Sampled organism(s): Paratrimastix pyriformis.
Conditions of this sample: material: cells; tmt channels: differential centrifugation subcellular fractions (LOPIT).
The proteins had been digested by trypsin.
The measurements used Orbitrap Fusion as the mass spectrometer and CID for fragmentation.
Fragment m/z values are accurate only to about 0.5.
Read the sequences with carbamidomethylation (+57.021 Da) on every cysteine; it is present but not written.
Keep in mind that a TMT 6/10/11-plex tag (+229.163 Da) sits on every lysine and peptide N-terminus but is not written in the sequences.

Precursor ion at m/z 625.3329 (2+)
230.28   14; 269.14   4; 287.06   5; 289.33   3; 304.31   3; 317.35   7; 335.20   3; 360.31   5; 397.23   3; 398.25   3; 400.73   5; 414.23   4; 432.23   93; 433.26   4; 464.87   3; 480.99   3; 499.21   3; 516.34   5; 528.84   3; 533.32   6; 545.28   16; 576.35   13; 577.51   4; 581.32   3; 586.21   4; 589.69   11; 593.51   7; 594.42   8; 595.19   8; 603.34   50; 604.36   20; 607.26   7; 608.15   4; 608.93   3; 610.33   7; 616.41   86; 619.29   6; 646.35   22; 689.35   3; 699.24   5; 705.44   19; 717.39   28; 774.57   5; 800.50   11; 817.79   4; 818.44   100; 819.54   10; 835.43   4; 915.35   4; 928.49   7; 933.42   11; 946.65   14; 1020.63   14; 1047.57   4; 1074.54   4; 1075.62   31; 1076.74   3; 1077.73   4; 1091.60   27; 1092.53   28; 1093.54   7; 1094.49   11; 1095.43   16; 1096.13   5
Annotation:
304.31 y2
533.32 y4
705.44 y6
818.44 y7
933.42 y8
317.35 b1
545.28 b3
646.35 b4
717.39 b5
946.65 b7
1075.62 b8
287.06 y2-NH3
516.34 y4-NH3
586.21 y5-H2O
928.49 b7-H2O
289.33 a1
1047.57 a8
432.23 y3 or b2
800.50 b6-H2O or y7-H2O
616.41 p-H2O++
819.54 y7 13C
1076.74 b8 13C
Peptide call: SDLTATQER (confidence 99%)
Modifications: only the fixed ones
Calculated mass: 1248.6513 Da
Precursor mass error: -0.0 ppm
Backbone bonds with an ion: 7 of 8
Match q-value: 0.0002
Protein's organism: Paratrimastix pyriformis
Precursor neutral mass: 1248.651 Da
Residues whose order the peaks leave open: T6-Q7